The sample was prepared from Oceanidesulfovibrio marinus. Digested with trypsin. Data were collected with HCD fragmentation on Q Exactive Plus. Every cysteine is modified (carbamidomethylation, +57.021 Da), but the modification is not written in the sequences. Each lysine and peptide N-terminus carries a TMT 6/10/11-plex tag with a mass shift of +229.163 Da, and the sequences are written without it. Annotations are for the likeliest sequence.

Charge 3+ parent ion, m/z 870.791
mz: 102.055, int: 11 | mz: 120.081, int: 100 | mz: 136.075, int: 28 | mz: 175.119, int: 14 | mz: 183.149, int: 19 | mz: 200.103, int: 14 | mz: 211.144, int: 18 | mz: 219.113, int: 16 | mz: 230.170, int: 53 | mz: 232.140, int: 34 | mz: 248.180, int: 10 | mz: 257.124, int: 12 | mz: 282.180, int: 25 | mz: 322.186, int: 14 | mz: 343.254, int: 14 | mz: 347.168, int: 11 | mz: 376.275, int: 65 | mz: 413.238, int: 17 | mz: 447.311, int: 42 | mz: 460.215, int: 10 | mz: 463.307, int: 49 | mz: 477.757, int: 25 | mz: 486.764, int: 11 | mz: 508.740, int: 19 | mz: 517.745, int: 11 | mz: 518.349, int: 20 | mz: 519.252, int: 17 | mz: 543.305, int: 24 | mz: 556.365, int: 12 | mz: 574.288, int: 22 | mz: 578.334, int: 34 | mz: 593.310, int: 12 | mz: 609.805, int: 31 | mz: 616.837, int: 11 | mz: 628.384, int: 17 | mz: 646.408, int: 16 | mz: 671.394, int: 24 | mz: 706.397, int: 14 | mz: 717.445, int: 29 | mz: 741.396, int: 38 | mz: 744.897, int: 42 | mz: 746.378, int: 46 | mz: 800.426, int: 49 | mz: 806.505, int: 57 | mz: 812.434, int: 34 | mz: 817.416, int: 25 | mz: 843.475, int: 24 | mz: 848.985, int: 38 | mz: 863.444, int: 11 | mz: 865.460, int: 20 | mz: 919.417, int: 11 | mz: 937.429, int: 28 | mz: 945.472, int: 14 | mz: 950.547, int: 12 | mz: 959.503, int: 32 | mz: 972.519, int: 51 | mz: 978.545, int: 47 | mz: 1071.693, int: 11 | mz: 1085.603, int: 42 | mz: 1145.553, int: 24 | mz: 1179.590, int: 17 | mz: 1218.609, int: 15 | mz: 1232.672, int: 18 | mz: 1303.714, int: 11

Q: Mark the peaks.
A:
* 376.275 = y1
* 463.307 = y2
* 578.334 = y3
* 741.396 = y4
* 812.434 = y5
* 959.503 = y6
* 1179.590 = y8
* 343.254 = b1
* 628.384 = b4
* 843.475 = b6
* 972.519 = b7
* 1085.603 = b8
* 1232.672 = b9
* 1303.714 = b10
* 257.124 = AQG internal
* 102.055 = imm(E)
* 120.081 = imm(F)
* 136.075 = imm(Y)
* 230.170 = tag ion

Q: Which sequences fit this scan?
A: {"IIGDNTELFAQGYFAYDSK": 0.99}
Apparently also in the isolation window: LM[+15.9949]CEASPLAFVAEQAGGLATDGR (3+), giving y1 175.119, y2 232.140, y3 347.168, y5 519.252, y8 746.378, y9 817.416, b6 937.429, y10 945.472, y12 1145.553, b9 1218.609